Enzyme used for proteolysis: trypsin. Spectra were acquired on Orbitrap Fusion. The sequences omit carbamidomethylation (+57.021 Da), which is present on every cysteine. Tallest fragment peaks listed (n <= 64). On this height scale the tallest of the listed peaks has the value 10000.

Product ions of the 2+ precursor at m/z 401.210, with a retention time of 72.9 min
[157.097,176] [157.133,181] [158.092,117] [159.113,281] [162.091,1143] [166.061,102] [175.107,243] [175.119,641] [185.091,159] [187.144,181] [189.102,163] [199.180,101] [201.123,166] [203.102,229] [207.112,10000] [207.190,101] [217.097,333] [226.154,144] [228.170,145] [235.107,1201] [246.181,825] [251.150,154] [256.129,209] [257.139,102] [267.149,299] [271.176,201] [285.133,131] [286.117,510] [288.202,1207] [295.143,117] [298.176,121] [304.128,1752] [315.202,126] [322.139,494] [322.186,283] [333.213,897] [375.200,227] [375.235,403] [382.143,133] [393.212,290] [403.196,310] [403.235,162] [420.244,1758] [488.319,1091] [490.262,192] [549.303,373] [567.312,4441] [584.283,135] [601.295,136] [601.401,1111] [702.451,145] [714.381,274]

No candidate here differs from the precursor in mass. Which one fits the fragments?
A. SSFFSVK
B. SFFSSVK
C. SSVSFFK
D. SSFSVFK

Answer: B

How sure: secure
Identified fragments: y2+ +VK (246.181), y3+ +S (333.213), y4+ +S (420.244), y5+ +F (567.312), y6+ +F (714.381), b2+ +SF (235.107), y2-H2O+ (228.170), y3-H2O+ (315.202), y5-H2O+ (549.303), b2-H2O+ (217.097), a2+ (207.112), internal FF-CO (267.149), internal FF (295.143), internal FSS-H2O (304.128), internal FSS (322.139)